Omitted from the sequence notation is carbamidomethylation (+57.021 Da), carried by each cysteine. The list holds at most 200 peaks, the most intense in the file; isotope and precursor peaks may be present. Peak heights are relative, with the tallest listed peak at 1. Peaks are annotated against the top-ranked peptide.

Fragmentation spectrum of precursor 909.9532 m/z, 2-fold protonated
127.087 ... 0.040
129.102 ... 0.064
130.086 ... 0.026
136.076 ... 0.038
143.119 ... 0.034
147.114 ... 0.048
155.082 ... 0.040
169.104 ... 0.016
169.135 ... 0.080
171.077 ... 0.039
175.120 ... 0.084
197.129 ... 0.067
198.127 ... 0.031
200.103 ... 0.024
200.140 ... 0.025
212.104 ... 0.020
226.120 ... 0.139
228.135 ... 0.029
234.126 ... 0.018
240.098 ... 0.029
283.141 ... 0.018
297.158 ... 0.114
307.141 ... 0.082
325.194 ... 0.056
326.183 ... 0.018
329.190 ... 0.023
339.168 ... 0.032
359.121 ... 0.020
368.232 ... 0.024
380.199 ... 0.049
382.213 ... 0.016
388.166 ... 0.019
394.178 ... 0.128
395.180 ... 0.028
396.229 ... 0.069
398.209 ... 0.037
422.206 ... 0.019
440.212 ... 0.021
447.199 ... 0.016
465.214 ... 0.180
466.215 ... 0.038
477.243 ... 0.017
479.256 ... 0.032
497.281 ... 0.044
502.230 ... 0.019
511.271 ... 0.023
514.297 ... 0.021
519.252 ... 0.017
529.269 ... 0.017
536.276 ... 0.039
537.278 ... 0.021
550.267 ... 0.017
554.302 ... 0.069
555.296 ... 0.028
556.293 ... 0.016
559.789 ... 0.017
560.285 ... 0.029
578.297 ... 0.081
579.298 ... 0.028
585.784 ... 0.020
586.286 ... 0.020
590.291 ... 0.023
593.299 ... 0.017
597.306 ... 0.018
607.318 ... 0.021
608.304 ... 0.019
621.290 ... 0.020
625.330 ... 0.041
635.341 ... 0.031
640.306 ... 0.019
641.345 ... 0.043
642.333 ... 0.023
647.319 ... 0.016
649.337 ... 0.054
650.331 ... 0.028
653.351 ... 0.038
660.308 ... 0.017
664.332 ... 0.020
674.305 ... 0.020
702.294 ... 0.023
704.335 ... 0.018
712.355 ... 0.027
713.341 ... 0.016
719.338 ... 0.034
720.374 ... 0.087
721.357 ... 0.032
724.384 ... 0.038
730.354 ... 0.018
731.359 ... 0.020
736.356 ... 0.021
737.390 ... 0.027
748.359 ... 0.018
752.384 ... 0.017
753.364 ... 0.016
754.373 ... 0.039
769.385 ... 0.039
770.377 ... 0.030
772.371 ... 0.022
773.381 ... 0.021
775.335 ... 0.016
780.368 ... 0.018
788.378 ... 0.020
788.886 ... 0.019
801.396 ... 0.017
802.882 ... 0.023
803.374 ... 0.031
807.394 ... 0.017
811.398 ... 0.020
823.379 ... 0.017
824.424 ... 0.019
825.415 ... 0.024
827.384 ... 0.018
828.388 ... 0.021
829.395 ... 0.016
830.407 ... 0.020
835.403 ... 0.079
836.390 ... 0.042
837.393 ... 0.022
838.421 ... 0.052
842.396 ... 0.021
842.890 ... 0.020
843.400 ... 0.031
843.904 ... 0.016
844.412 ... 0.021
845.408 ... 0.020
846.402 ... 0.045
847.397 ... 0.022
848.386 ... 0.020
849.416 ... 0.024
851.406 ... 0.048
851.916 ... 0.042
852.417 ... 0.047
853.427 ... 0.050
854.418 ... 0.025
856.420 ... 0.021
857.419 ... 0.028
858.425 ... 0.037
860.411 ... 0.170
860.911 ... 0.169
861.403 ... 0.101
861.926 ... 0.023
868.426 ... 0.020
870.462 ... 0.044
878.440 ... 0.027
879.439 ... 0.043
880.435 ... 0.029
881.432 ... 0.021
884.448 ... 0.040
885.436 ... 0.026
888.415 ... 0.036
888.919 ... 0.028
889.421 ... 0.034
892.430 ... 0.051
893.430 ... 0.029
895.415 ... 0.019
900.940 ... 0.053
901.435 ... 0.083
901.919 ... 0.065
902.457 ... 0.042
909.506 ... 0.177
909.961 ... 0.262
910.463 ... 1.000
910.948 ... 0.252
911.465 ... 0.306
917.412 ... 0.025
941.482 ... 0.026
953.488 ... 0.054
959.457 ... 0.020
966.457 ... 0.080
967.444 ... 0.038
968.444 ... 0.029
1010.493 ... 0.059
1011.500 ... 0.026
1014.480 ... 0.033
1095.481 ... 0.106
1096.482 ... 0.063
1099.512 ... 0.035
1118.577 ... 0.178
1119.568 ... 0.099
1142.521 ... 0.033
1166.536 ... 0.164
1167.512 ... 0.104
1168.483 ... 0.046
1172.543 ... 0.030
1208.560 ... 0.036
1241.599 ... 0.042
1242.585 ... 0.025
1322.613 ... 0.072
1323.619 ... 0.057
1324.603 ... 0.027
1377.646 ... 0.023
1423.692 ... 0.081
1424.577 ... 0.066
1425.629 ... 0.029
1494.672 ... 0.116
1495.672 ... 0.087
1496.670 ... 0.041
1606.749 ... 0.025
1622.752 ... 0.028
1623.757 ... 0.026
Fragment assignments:
147.114 y1+
307.141 y2+
394.178 y3+
465.214 y4+
578.297 y5+
649.337 y6+
720.374 y7+
835.403 y8+
966.457 y9+
1095.481 y10+
1166.536 y11+
1322.613 y12+
1494.672 y14+
1622.752 y15+
860.411 y16++
197.129 b2+
325.194 b3+
396.229 b4+
497.281 b5+
653.351 b6+
853.427 b8+
1099.512 b10+
550.267 b10++
585.784 b11++
1241.599 b12+
621.290 b12++
129.102 y1-H2O+
130.086 y1-NH3+
447.199 y4-H2O+
560.285 y5-H2O+
802.882 y15-H2O++
803.374 y15-NH3++
851.406 y16-H2O++
479.256 b5-H2O+
635.341 b6-H2O+
967.444 b9-NH3+
748.359 b15-NH3++
828.388 b16-NH3++
169.135 a2+
368.232 a4+
900.940 parent-H2O++
901.435 parent-NH3++
198.127 int PQ-CO
200.103 int QA
200.140 int K(+27.99)A-CO
226.120 int PQ
228.135 int K(+27.99)A
297.158 int PQA
625.330 int PQATK(+27.99)A
395.180 y3+ M+1
466.215 y4+ M+1
579.298 y5+ M+1
586.286 b11++ M+1
851.916 y16-H2O++ M+1
852.417 y16-H2O++ M+2
860.911 y16++ M+1
968.444 b9-NH3+ M+1
1096.482 y10+ M+1
1323.619 y12+ M+1
1495.672 y14+ M+1
1496.670 y14+ M+2
1623.757 y15+ M+1
Top hit: VPQATK(+27.99)AEMDAAIASCK (highly likely)
Molecular formula: C75H127N21O27S2; Error: +14.7 ppm; Intensity explained: 37%; Backbone bonds with an ion: 16 of 16; Protein match: Methylmalonate-semialdehyde/malonate-semialdehyde dehydrogenase [acylating], mitochondrial (ALDH6A1, Q02252); Residues: 71-87; Organism: Homo sapiens; Measured neutral mass: 1817.892 Da

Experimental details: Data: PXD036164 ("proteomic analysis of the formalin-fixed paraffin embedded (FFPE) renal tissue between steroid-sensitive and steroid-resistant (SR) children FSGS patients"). organism=Homo sapiens. Pediatric focal segmental glomerulosclerosis patients were compared by steroid response to find proteins and pathways linked to steroid resistance. Formalin-fixed paraffin-embedded renal biopsies from steroid-sensitive and steroid-resistant patients were profiled by label-free LC-MS/MS proteomics. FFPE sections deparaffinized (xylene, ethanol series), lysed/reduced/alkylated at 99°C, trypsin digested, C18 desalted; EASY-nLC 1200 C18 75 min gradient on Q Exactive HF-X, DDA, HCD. Sample details: material: kidney biopsy, formalin-fixed paraffin-embedded; clinical group: focal segmental glomerulosclerosis (children). Peptides were produced with trypsin as the protease. Ions fragmented via HCD.